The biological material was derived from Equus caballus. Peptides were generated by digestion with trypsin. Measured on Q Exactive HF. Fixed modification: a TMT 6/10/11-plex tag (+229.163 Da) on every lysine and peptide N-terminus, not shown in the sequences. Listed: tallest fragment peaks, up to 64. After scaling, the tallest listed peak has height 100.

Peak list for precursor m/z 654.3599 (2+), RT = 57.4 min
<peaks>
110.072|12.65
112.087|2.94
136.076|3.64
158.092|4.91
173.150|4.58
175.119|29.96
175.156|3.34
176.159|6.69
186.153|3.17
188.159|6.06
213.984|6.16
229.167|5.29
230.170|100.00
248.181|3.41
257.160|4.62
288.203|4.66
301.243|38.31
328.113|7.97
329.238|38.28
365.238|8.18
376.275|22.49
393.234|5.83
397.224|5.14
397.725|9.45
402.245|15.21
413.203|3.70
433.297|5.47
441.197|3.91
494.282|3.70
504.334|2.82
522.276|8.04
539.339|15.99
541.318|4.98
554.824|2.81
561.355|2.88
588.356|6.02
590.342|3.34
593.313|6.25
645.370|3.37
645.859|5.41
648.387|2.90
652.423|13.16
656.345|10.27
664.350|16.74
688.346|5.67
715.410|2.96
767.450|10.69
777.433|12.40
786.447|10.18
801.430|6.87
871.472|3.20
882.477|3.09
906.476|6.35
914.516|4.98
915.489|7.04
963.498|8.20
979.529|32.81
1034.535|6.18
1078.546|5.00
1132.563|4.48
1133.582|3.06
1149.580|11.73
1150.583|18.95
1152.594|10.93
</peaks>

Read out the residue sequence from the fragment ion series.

The precursor sits at m/z 654.3599 with charge 2+, so the neutral mass is 1306.705 Da.

y series, C-terminal residue first, counted from water plus a proton (19.018):
y1 175.119: +156.101 = R
y 402.245: +227.126 = a mass that would fit A + R, or L/I + N, or Q + V
y 715.410: +313.165 = a gap (residues unknown)
y 786.447: +71.037 = A
y 915.489: +129.042 = E
The last y ion falls 392.22 short of MH+, which corresponds to Y with the terminal +229.16

b ions, from the N-terminus, starting at a proton (1.007):
b1 393.234: +392.227 = Y with the terminal +229.16
b2 522.276: +129.042 = E
b3 593.313: +71.037 = A
b4 664.350: +71.037 = A
b5 777.433: +113.083 = L/I
b6 906.476: +129.043 = E
b7 963.498: +57.022 = G
b8 1034.535: +71.037 = A
From the last b ion to the whole peptide (MH+ - H2O): 255.17 = a mass that would fit R + V

b 1034.535 plus y 175.119 differs from the neutral mass plus two protons by 99.07 = V

Matched peptide: YEAALEGAVR. Calculated mass: 1306.708 Da. Caveat: nothing in these steps tells L from I.

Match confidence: firm
Peak identities: 175.12 (y1), 402.25 (y4), 715.41 (y7), 786.45 (y8), 915.49 (y9), 393.23 (b1), 522.28 (b2), 593.31 (b3), 664.35 (b4), 777.43 (b5), 906.48 (b6), 963.50 (b7), 1034.54 (b8), 158.09 (y1-17), 257.16 (y2-17), 365.24 (a1), 494.28 (a2), 112.09 (imm(R-17)), 136.08 (imm(Y)), 230.17 (cleaved tag)